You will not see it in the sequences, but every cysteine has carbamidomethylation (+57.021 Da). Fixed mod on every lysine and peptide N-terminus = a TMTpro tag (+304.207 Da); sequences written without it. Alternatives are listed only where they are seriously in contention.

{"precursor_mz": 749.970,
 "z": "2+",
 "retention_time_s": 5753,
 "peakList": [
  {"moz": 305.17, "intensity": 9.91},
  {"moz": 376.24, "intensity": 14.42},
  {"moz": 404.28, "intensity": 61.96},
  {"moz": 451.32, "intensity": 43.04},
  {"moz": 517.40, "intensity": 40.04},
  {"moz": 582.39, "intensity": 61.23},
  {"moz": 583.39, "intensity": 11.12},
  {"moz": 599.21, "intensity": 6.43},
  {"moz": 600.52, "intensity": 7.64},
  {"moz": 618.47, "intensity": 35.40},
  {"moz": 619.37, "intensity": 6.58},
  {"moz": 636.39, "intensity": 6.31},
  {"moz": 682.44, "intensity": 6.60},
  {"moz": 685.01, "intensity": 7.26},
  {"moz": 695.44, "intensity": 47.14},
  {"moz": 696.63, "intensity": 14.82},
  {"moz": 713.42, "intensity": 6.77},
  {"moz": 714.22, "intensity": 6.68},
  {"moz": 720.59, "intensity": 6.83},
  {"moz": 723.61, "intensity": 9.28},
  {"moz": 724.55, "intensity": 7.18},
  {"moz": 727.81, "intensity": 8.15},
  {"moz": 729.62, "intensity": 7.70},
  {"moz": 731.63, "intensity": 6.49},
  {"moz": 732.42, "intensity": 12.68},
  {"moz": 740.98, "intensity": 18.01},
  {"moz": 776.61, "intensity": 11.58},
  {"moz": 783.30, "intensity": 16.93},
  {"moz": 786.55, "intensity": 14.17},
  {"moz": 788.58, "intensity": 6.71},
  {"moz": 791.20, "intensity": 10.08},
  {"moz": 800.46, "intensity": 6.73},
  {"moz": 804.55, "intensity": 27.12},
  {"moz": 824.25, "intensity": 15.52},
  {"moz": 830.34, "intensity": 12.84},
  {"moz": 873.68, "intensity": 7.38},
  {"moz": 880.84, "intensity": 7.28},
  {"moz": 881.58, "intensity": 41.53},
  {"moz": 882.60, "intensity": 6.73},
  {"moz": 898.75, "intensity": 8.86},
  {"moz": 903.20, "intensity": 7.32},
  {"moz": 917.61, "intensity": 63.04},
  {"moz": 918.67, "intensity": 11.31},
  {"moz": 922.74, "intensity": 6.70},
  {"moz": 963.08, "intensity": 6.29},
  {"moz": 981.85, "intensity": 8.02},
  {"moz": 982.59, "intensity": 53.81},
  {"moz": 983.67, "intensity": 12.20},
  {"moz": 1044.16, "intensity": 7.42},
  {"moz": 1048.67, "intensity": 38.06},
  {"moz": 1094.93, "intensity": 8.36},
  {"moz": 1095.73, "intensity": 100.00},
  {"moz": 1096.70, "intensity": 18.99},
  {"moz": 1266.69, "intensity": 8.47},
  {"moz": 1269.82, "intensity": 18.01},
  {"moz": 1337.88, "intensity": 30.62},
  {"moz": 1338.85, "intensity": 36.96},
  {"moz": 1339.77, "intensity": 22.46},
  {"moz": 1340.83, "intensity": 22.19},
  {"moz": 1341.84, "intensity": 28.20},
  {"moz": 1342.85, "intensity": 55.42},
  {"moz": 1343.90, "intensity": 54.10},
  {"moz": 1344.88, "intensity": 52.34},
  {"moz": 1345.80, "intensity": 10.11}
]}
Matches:
1. VLTWLMK (prob. 0.99)
Mods: only the fixed ones; Calculated monoisotopic mass: 1497.9238 Da; Explained intensity: 56%; Cleavages seen: 6 of 6; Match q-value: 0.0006; Protein: Cyclic nucleotide-gated channel beta-1 (CNGB1, Q14028); Location: 102-108; Organism: Homo sapiens; Observed mass: 1497.925 Da; Residues the ladder does not order: none
Labelled peaks:
m/z 376.24: a1
m/z 404.28: b1
m/z 451.32: y1
m/z 517.40: b2
m/z 582.39: y2
m/z 583.39: y2 M+1
m/z 600.52: b3-18
m/z 618.47: b3
m/z 619.37: b3 M+1
m/z 695.44: y3
m/z 696.63: y3 M+1
m/z 740.98: precursor-18^2
m/z 786.55: b4-18
m/z 804.55: b4
m/z 881.58: y4
m/z 882.60: y4 M+1
m/z 917.61: b5
m/z 918.67: b5 M+1
m/z 982.59: y5
m/z 983.67: y5 M+1
m/z 1048.67: b6
m/z 1095.73: y6
m/z 1096.70: y6 M+1

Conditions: In terms of species, the sample is from Homo sapiens. The study tested whether extending the post-mortem interval from 12 to 18 hours changes transcript and protein abundance in human donor retinas. Paired eyes from 7 donors were used: the right eye retina was preserved at 12 hours and the left eye at 18 hours. Proteins were measured by TMTpro 16-plex quantitative proteomics, with all samples in one multiplex split into high-pH fractions. Sample conditions: material: retina (macular punch inferior to fovea); mixed in multiplex: post-mortem interval 12 h and 18 h, 7 donors; fraction: high pH fraction 50% acetonitrile. Protease for the digest: trypsin. These are CID spectra acquired on Orbitrap Eclipse. Fragments were measured at unit resolution, so match them within 0.5 m/z.